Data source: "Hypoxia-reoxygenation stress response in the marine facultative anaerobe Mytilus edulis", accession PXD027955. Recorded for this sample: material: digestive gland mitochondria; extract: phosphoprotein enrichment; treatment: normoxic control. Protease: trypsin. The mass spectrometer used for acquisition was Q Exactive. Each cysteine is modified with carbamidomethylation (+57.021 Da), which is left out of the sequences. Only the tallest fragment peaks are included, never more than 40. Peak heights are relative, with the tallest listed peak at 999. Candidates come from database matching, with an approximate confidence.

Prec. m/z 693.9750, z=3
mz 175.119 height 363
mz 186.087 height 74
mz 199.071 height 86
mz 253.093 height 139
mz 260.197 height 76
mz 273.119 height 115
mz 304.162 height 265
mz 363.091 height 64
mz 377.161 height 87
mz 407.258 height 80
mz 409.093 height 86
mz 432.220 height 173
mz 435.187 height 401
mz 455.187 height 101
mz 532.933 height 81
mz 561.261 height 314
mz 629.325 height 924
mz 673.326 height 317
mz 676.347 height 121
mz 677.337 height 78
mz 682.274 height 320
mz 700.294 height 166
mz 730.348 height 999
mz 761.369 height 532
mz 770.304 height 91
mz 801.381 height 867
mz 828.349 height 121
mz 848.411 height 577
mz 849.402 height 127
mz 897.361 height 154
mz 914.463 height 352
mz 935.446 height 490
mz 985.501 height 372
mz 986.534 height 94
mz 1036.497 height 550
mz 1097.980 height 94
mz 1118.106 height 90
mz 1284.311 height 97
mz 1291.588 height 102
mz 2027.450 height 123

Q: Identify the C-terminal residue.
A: Arginine, written R.

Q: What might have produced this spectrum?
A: HDTTSGTAGSETSSSIEQER
Est. probability: 0.99

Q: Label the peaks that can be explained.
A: y_1 175.119 | b_2 253.093 | y_2 304.162 | b_8-H2O^2 377.161 | y_3 432.220 | b_4 455.187 | y_4 561.261 | b_7-H2O 682.274 | b_7 700.294 | b_9 828.349 | y_7 848.411 | b_10-H2O 897.361 | y_8 935.446 | y_9 1036.497 | y_12-H2O 1291.588